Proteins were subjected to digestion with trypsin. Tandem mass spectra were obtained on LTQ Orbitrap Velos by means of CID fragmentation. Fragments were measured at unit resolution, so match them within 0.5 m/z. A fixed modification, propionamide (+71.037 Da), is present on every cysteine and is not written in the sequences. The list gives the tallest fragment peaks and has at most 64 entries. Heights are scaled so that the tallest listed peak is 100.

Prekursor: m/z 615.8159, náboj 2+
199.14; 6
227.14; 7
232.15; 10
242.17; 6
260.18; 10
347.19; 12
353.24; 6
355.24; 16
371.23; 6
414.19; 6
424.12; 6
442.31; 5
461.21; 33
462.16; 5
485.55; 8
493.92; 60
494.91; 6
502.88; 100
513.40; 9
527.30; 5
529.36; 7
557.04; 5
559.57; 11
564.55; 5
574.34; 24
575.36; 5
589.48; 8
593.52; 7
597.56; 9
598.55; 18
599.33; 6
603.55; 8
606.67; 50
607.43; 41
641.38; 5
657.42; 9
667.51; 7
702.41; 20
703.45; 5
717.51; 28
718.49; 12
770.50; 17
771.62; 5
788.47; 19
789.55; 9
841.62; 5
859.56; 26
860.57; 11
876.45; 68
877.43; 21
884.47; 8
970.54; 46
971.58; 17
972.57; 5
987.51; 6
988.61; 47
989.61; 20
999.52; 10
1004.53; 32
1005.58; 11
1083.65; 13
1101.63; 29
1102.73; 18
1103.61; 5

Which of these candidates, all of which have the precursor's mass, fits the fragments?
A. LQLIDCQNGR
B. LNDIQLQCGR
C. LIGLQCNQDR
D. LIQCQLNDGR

It is D, LIQCQLNDGR. Per candidate, the matched b and y ions number 8 for A, 3 for B, 5 for C and 16 for D.

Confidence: confident, 99%
Peak labels:
ion	m/z
a2	199.14
b2	227.14
y2	232.15
y3	347.19
b3	355.24
y4	461.21
y4 iso1	462.16
y8-H2O^2	493.92
y8^2	502.88
b4	529.36
y9^2	559.57
y5	574.34
y5 iso1	575.36
precursor-H2O^2	606.67
b5	657.42
y6	702.41
y6 iso1	703.45
b6	770.50
b6 iso1	771.62
y7	876.45
y7 iso1	877.43
b7	884.47
y8-NH3	987.51
b8	999.52
y8	1004.53
y8 iso1	1005.58